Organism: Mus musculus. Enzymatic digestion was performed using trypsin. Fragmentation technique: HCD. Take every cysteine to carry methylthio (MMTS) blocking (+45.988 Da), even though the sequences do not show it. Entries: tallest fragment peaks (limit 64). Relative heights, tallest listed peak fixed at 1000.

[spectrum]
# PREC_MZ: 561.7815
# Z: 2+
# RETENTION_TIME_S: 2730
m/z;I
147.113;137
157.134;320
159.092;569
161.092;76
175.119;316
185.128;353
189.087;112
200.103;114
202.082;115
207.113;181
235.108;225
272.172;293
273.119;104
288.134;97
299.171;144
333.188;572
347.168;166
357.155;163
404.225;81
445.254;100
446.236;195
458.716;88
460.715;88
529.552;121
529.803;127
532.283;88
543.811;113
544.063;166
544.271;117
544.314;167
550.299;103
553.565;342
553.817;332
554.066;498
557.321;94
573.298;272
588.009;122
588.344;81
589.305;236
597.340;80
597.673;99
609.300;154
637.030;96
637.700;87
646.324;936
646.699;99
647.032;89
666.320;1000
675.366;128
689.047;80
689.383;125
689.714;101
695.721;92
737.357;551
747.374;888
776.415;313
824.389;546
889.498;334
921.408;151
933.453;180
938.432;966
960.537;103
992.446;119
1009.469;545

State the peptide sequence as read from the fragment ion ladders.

Taking the precursor at m/z 561.7815 with its charge of 2+, we get a neutral mass of 1121.548 Da.

y ions: C-terminus first, starting mass water plus a proton (19.018):
y1 175.119: +156.101 = R
y3 347.168: +172.049 = tentatively D + G, order unknown
y4 446.236: +99.068 = V
y5 609.300: +163.064 = Y
y6 666.320: +57.020 = G
y7 737.357: +71.037 = A
y8 824.389: +87.032 = S
y9 938.432: +114.043 = N
y10 1009.469: +71.037 = A
End of the y ladder to MH+: 113.09 = L/I

b series (read from the N-terminus; start 1.007, a proton):
b2 185.128: +184.121 = tentatively A + L/I, order unknown
b3 299.171: +114.043 = N

That gives LANSAGYV[172.049]R; these steps do not settle the rest. Mass does not tell L from I, so L stands for either.

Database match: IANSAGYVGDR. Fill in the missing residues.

172.049 Da is GD, whose residues add up to 172.048.
Whole peptide: calculated 1121.547 Da, measured 1121.548.

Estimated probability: 0.99
Interpreted peaks: 175.119 is y1+, 347.168 is y3+, 446.236 is y4+, 609.300 is y5+, 666.320 is y6+, 737.357 is y7+, 824.389 is y8+, 938.432 is y9+, 1009.469 is y10+, 185.128 is b2+, 299.171 is b3+, 273.119 is y2-NH3+, 921.408 is y9-NH3+, 460.715 is y9-H2O++, 992.446 is y10-NH3+, 157.134 is a2+
Looks chimeric with: YALTGDEVKK, charge 2, m/z 562.30; its peaks: 147.113 is y1+, 235.108 is b2+, 675.366 is y6+, 776.415 is y7+, 889.498 is y8+, 960.537 is y9+